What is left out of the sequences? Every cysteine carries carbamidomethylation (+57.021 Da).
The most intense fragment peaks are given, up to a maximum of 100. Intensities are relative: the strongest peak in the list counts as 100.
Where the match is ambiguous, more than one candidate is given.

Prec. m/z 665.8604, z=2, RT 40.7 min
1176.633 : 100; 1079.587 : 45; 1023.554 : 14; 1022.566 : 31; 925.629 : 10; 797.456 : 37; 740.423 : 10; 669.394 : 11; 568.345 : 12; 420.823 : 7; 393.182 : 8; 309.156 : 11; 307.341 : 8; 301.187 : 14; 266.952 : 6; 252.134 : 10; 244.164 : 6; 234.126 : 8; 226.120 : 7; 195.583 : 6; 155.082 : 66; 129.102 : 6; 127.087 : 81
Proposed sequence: GPPGPQGATGPLGPK
Reliability: secure
Mods: none
Share of listed intensity explained: 89%
From protein: Collagen alpha-1(II) chain (COL2A1, P02458)
Observed mass: 1329.706 Da
Residues the ladder does not order: G1-P2, P5-Q6, G10-L12, P14-K15
Fragment ions: 244.16 = y2, 301.19 = y3, 568.35 = y6, 669.39 = y7, 740.42 = y8, 797.46 = y9, 1022.57 = y11, 1079.59 = y12, 1176.63 = y13, 155.08 = b2, 252.13 = b3, 309.16 = b4, 129.10 = y1-H2O, 234.13 = b3-H2O, 127.09 = a2, 226.12 = PQ internal

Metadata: Taxonomy: Homo sapiens. The sample was digested using trypsin. Fragmentation = HCD.